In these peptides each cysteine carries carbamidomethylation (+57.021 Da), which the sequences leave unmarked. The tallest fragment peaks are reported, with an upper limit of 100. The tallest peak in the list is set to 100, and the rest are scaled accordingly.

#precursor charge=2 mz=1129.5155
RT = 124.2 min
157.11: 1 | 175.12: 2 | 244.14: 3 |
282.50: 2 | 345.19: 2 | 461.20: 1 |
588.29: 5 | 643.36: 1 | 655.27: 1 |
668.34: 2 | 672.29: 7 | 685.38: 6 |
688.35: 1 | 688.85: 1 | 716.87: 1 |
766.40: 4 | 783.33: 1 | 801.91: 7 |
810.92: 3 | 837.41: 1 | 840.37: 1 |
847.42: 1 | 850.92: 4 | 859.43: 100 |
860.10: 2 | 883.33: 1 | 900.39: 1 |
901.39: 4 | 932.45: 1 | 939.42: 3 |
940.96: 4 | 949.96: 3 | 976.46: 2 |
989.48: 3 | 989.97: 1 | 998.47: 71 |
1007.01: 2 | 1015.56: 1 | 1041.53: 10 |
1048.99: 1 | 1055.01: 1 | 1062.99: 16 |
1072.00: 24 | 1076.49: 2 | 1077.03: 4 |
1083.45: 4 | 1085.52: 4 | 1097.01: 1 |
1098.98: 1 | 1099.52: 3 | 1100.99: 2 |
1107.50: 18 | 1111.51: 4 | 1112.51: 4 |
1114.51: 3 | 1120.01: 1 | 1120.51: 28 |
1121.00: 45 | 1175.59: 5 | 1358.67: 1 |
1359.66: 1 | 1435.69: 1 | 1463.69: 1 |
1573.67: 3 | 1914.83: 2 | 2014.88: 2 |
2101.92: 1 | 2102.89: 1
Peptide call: RSTPSRPTYESLGVADYDED [99%]
Calculated mass: 2257.0135 Da
Intensity explained: 71%
Bond coverage: 13 of 19
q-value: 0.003
Measured neutral mass: 2257.016 Da
Stretches of unproven order: P4-R6, P7-E10, S11-L12
Interpreted peaks: b(16)++ 859.43, b(18)++ 998.47, prec-NH3++ 1121.00, prec-H2O++ 1120.51, b(19)++ 1062.99, b(15)++ 801.91, b(6) 685.38, b(10) 1175.59, b(10)++ 588.29, b(14)++ 766.40, y(10) 1083.45, b(16)-NH3++ 850.92, b(17)++ 940.96, b(2) 244.14, y(14) 1573.67, y(18) 2014.88, b(6)-NH3 668.34, b(3) 345.19, y(8) 883.33, b(18)-NH3++ 989.97, b(13)++ 716.87, y(19) 2101.92, y(16)-NH3++ 900.39, b(12)-NH3 1358.67, b(12)++ M+1 688.85, b(17)-NH3++ 932.45, b(12)++ 688.35

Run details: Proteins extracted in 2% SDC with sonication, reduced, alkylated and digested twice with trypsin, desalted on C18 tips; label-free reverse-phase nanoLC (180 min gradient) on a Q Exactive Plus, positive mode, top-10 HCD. The sample: organism: Synechococcus; treatment: cyanophage infection. Proteins were digested with trypsin. Ions fragmented via HCD.